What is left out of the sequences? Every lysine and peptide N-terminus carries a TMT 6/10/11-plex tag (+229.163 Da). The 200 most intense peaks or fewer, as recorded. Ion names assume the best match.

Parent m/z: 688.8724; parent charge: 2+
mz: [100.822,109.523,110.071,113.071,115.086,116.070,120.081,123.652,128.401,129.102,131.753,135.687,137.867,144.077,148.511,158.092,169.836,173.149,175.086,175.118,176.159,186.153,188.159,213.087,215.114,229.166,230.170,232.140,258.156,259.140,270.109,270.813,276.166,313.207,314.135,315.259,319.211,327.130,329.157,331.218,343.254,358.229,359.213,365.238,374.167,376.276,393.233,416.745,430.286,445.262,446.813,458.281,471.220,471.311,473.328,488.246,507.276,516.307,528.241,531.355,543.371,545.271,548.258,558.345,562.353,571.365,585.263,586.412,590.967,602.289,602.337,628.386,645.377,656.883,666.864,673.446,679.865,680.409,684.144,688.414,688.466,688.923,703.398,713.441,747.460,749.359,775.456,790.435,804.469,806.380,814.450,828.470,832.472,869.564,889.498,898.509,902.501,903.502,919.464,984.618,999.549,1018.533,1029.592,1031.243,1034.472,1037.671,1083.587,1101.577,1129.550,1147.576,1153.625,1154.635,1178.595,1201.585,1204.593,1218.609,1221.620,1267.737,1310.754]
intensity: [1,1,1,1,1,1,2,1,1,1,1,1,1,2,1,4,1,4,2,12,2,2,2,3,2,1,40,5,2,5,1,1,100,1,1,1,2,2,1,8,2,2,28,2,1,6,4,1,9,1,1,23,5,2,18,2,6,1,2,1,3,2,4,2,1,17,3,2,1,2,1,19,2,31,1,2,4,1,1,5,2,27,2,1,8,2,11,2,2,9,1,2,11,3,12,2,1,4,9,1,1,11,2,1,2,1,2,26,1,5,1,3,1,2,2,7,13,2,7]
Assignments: 175.118 -> y1 +R | 276.166 -> y2 +T | 488.246 -> y4 +PD | 545.271 -> y5 +G | 602.289 -> y6 +G | 749.359 -> y7 +F | 806.380 -> y8 +G | 919.464 -> y9 +L | 1018.533 -> y10 +V | 359.213 -> b1 +E | 458.281 -> b2 +V | 571.365 -> b3 +L | 628.386 -> b4 +G | 775.456 -> b5 +F | 832.472 -> b6 +G | 889.498 -> b7 +G | 1101.577 -> b9 +PD | 158.092 -> y1-NH3 | 258.156 -> y2-H2O | 259.140 -> y2-NH3 | 374.167 -> y3-NH3 | 471.220 -> y4-NH3 | 528.241 -> y5-NH3 | 585.263 -> y6-NH3 | 331.218 -> a1 | 430.286 -> a2 | 543.371 -> a3 | 747.460 -> a5 | 679.865 -> prec-H2O 2+ | 213.087 -> int(PD) | 270.109 -> int(GPD) | 314.135 -> int(PDT) | 327.130 -> int(GGPD) | 120.081 -> immonium F | 230.170 -> cleaved tag
Proposed sequence: EVLGFGGPDTR, probability 99%
Chemical formula: C58[13C]4H98N15[15N]O19; Precursor mass error: +0.3 ppm; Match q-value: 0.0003; From protein: 1-phosphatidylinositol 4,5-bisphosphate phosphodiesterase (PLCB3, A0A8C0MXB8); Location: 88-98; Taxon: Canis lupus; Measured neutral mass: 1375.730 Da

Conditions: The sample originates from Canis lupus familiaris. Conditions of this sample: strain: MDCK-II. The enzyme used for digestion was trypsin. The instrument in this experiment was Orbitrap Fusion Lumos.